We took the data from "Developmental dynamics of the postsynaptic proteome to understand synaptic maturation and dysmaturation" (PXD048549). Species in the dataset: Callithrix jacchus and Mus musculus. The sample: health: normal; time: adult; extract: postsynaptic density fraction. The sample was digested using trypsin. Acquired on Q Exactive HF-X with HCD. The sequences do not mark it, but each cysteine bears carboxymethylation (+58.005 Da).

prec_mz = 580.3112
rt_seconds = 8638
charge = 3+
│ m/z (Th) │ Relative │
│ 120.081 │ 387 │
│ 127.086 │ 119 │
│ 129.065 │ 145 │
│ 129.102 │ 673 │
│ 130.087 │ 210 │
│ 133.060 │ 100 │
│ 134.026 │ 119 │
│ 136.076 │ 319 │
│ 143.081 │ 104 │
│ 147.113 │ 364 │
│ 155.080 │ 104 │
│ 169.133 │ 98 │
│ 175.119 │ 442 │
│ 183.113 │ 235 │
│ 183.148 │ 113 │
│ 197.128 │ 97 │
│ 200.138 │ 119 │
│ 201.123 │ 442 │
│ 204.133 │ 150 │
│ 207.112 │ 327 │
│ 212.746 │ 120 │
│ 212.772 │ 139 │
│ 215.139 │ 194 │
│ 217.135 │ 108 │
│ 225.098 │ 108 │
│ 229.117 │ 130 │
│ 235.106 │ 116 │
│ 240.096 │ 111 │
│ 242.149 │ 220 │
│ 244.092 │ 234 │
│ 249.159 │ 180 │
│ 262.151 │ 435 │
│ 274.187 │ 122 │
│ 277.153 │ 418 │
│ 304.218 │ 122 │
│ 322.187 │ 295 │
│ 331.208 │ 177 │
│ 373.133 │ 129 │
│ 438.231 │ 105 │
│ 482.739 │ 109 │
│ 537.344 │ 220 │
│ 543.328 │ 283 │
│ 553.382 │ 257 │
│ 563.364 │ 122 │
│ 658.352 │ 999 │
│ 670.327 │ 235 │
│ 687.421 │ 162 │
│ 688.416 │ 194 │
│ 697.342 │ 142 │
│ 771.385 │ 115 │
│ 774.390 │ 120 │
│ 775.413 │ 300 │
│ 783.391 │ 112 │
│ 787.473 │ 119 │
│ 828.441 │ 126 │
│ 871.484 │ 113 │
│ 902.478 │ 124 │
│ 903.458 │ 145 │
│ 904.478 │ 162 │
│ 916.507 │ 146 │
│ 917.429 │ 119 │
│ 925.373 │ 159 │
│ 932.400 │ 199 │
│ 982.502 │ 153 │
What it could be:
1. QRQEQIQAVPLADSR	high
Molecular formula: C72H123N25O25 | Calculated monoisotopic mass: 1737.9122 Da | Precursor mass error: -0.2 ppm | Explained intensity: 18% | Protein's organism: Callithrix jacchus | Residues the ladder does not order: Q1-Q5, I6-A8, P10-D13
Annotation:
y1	175.119
y2	262.151
y6	658.352
b5	670.327
b14-17(2+)	774.390
b8	982.502